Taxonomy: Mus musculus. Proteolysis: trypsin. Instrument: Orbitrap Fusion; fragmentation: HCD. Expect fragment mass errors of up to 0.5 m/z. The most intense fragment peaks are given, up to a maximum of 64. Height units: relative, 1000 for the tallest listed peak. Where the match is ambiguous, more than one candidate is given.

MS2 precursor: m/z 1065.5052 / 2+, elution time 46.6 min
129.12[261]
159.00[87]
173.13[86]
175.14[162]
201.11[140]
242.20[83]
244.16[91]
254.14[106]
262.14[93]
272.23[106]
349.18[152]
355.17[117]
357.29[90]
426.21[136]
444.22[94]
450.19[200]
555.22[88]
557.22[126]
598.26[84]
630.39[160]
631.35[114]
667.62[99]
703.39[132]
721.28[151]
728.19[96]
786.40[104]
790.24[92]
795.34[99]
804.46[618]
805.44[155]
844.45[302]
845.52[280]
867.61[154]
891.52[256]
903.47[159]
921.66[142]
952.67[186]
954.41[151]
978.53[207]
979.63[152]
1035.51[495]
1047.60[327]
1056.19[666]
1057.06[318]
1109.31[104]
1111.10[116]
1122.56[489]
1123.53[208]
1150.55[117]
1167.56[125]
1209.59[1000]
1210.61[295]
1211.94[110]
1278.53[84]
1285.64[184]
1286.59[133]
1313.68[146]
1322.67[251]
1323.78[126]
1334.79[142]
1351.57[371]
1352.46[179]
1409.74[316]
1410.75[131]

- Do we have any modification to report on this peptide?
  No modifications to list.

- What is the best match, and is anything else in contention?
  SLSSSMQSLSSGSSPGSLTSSR, 99%

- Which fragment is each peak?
  175.14 → y1
262.14 → y2
349.18 → y3
450.19 → y4
804.46 → y8
891.52 → y9
978.53 → y10
1035.51 → y11
1122.56 → y12
1209.59 → y13
1322.67 → y14
1409.74 → y15
201.11 → b2
721.28 → b7
244.16 → y2-H2O
786.40 → y8-H2O
357.29 → b4-H2O
444.22 → b5-H2O
703.39 → b7-H2O
903.47 → b9-H2O
173.13 → a2
1056.19 → p-H2O^2
805.44 → y8 iso1
979.63 → y10 iso1
1123.53 → y12 iso1
1210.61 → y13 iso1
1323.78 → y14 iso1
1410.75 → y15 iso1